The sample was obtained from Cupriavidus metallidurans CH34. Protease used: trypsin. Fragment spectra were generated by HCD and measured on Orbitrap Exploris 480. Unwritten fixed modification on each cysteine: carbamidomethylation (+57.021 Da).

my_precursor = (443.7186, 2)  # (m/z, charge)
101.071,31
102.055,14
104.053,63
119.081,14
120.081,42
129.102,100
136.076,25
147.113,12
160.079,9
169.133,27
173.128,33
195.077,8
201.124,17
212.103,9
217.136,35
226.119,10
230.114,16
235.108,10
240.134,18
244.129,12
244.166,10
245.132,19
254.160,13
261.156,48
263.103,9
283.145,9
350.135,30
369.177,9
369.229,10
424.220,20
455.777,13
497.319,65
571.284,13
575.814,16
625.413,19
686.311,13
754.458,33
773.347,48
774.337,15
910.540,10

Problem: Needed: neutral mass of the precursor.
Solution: Neutral mass: 885.423 Da; formula: (m/z − 1.00728) × 2.

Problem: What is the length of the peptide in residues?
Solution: Number of residues: 7.

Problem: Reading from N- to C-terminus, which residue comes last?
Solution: K, lysine.

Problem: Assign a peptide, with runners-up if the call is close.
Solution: ISDFYNK
Estimated confidence: 0.99

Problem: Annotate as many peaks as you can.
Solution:
120.081  immonium F
129.102  y1-H2O
136.076  immonium Y
147.113  y1
173.128  a2
201.124  b2
244.129  y2-NH3
261.156  y2
350.135  int. SDF
424.220  y3
571.284  y4
686.311  y5
773.347  y6